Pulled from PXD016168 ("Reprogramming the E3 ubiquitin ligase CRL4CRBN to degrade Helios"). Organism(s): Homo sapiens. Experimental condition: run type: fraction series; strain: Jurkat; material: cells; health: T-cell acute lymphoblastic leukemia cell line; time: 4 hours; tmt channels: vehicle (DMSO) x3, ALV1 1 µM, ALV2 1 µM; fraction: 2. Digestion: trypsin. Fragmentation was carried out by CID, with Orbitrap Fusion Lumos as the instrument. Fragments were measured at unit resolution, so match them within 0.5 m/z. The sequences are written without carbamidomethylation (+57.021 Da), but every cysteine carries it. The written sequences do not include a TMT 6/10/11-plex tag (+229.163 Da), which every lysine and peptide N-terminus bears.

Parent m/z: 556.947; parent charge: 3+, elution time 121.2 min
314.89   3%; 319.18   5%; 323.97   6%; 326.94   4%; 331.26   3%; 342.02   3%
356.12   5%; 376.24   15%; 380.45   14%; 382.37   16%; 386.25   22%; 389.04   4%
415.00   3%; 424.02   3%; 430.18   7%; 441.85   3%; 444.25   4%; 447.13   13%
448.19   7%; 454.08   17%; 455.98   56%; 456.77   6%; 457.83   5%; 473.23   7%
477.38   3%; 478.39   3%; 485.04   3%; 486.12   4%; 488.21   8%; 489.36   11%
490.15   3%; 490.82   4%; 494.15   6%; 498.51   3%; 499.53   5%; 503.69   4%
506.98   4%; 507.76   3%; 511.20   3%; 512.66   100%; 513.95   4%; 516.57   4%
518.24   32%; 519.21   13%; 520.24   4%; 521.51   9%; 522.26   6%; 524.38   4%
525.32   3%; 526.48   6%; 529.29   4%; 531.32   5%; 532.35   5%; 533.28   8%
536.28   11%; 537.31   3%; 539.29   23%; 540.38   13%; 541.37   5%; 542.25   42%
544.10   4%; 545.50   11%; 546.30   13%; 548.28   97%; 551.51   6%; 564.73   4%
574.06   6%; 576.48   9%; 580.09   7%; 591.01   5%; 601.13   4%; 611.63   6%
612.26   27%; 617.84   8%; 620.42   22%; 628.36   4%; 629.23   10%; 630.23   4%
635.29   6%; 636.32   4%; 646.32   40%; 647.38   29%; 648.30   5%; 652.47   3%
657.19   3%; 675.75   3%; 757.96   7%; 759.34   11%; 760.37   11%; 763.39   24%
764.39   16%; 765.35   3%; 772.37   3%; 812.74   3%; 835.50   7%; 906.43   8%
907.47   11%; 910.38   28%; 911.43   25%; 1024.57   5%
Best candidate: EEFQFLQAQYH
Confidence in the match: secure
PTMs: only the fixed ones
Bonds covered: 8 of 10
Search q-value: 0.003
Order taken from the database: E1-E2, Y10-H11
Labelled peaks:
319.18,y(2)
331.26,a(1)
380.45,y(6)^2
382.37,b(4)^2
447.13,y(3)
454.08,y(7)^2
455.98,b(5)^2
488.21,b(2)
512.66,b(6)^2
518.24,y(4)
519.21,y(4) M+1
576.48,b(7)^2
629.23,y(5)-NH3
630.23,y(5)-NH3 M+1
635.29,b(3)
646.32,y(5)
759.34,y(6)
763.39,b(4)
906.43,y(7)
910.38,b(5)